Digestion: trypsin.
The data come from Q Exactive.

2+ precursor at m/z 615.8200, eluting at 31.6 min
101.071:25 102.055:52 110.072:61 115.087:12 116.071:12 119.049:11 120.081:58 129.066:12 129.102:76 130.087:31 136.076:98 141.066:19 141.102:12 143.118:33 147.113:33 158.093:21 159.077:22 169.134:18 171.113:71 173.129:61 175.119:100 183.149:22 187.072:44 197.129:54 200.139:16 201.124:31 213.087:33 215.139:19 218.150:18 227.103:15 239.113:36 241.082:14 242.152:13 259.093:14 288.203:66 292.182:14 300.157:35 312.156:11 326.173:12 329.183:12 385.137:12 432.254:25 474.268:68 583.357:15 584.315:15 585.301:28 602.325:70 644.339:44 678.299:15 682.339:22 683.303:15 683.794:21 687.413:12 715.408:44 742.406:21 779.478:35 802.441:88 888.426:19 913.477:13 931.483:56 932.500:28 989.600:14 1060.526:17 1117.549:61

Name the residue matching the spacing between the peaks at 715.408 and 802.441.
Delta = 87.033; match: serine (S) (residue mass 87.032).

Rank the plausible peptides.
{"ADLESPSRIDK": 0.85, "IDAEEKQELR": 0.10}

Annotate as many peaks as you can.
mz,ion
147.113,y1
715.408,y6
802.441,y7
931.483,y8
187.072,b2
300.157,b3
129.102,y1-H2O
130.087,y1-NH3
913.477,y8-H2O
159.077,a2
102.055,imm(E)

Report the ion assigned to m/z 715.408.
m/z 715.408, ion y6, the last 6 residues (PSRIDK), charge 1+.

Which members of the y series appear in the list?
y1, y6, y7 and y8.

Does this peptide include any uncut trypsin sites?
Yes, 1; the enzyme did not cut after R8.